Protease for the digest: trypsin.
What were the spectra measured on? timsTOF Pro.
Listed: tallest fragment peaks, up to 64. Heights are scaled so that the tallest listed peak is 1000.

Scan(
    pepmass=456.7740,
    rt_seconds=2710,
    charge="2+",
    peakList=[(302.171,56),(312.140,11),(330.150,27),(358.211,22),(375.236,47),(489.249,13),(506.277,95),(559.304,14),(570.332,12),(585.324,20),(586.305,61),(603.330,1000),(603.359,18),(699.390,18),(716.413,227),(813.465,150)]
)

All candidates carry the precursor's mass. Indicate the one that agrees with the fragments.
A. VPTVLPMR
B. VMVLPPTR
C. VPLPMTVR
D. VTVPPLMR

Candidate C.

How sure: 0.99
Ion assignments:
  375.236 y3
  506.277 y4
  603.330 y5
  302.171 y5(2+)
  716.413 y6
  813.465 y7
  358.211 y3-NH3
  489.249 y4-NH3
  585.324 y5-H2O
  586.305 y5-NH3
  699.390 y6-NH3
  312.140 internal PMT-H2O
  330.150 internal PMT